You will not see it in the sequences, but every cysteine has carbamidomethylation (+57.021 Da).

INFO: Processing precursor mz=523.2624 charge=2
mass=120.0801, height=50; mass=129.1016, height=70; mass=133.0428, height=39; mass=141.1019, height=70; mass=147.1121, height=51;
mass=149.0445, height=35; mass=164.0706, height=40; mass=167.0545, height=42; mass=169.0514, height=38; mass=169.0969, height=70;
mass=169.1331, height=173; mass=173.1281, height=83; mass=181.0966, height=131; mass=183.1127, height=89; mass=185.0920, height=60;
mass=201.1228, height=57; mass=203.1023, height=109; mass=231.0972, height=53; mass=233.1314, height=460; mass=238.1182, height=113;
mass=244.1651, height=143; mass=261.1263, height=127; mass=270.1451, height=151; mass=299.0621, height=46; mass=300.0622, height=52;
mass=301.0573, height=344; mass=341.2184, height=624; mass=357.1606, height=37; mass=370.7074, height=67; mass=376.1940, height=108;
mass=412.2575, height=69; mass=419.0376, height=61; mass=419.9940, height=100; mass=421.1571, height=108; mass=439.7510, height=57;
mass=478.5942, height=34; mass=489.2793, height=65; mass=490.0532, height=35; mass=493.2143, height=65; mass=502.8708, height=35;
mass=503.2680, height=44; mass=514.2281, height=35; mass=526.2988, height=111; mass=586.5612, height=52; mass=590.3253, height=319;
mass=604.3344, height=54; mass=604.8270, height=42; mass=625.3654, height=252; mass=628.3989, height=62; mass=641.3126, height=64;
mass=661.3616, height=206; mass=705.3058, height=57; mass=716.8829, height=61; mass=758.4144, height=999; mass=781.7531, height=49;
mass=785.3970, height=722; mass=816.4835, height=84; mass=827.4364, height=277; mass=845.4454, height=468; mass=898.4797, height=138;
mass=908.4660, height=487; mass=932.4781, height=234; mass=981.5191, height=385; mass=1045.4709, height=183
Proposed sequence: M(+15.99)LCVNAPPK
Chance of being right: 99%
Modified residues: oxidation on M1
Chemical formula: C44H76N12O13S2
Theoretical neutral mass: 1044.5096 Da
Intensity explained: 32%
Source protein: Protein FAM98A (FAM98A, Q8NCA5)
Position in protein: 124-132
Organism: Homo sapiens
Precursor neutral mass: 1044.510 Da
Fragment matches: 129.1016 (y1-H2O) | 133.0428 (immonium C(cam)) | 147.1121 (y1) | 233.1314 (a2) | 244.1651 (y2) | 261.1263 (b2) | 341.2184 (y3) | 357.1606 (b3-CH4SO) | 412.2575 (y4) | 421.1571 (b3) | 526.2988 (y5) | 625.3654 (y6) | 705.3058 (b6) | 785.3970 (y7) | 898.4797 (y8)

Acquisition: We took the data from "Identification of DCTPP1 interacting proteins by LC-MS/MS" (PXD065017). This one is from Homo sapiens. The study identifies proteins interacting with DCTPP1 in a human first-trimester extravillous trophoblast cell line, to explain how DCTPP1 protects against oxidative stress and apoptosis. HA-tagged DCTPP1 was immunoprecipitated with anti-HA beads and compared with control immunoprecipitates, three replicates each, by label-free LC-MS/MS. Experimental condition: strain: HTR-8/SVneo; material: cell lysate; treatment: anti-HA immunoprecipitation; extract: anti-HA immunoprecipitate, in-gel tryptic digest. The digest was prepared with trypsin. Instrument = Orbitrap Eclipse. Where isotope peaks gave a fragment's charge, it was converted to its singly charged m/z.